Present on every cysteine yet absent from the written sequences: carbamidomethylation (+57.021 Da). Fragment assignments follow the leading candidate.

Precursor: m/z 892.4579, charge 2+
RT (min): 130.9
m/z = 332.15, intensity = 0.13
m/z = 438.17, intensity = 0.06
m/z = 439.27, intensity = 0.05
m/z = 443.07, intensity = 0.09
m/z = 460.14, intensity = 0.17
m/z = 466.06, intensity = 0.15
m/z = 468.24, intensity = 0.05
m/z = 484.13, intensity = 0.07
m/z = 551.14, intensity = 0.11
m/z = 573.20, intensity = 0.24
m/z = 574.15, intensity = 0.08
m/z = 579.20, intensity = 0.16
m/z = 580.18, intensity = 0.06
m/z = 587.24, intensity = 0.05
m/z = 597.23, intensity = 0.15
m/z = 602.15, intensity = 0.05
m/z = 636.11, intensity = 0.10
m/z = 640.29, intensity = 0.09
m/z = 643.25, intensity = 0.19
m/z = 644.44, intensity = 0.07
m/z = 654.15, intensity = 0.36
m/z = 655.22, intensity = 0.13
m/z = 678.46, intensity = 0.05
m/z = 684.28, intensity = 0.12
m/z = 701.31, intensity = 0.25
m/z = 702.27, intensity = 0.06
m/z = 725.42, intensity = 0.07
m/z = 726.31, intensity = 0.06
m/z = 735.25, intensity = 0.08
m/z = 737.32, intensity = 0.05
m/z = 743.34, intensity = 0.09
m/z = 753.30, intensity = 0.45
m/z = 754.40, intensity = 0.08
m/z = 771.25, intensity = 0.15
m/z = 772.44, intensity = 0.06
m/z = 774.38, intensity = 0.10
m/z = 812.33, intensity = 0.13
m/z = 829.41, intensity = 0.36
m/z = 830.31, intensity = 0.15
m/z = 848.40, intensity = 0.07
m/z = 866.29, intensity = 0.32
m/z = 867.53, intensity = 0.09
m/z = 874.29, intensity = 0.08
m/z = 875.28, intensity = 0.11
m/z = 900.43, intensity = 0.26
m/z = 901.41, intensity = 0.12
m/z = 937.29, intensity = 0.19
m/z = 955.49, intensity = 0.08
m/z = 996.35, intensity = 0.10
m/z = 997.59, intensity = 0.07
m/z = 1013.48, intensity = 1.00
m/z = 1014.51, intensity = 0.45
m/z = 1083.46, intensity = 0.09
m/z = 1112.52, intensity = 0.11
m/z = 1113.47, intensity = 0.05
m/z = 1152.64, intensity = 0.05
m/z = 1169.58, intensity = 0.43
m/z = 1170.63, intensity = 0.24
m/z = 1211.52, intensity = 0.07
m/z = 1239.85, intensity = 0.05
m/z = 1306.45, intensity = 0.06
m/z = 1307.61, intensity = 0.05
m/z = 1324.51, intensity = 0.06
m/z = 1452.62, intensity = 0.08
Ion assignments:
y3	332.15
y4	460.14
y5	573.20
y6	701.31
y7	829.41
y8	900.43
y9	1013.48
y10	1112.52
y11	1169.58
b8	771.25
b10	955.49
b11	1083.46
b12	1211.52
b13	1324.51
b14	1452.62
y4-NH3	443.07
y6-NH3	684.28
y7-NH3	812.33
y11-NH3	1152.64
b5-H2O	484.13
b6-H2O	597.23
b7-H2O	654.15
b9-H2O	866.29
b10-H2O	937.29
b13-H2O	1306.45
a6	587.24
b8-H2O or y15-H2O^2+	753.30
y5 M+1	574.15
y6 M+1	702.27
b8 M+1	772.44
y7 M+1	830.31
y8 M+1	901.41
y9 M+1	1014.51
y10 M+1	1113.47
y11 M+1	1170.63
Sequence: EMN[Ammonia-loss]GSLGVLAQQLQNAK (confidence 0.70)
Observed mass: 1782.901 Da

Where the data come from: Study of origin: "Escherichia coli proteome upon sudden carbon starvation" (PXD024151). organism=Escherichia coli. Sample details: material: cells. The proteins underwent trypsin digestion. Instrument = LTQ Orbitrap Elite; fragmentation = CID. Fragment masses are of low resolution, good to about 0.5 m/z.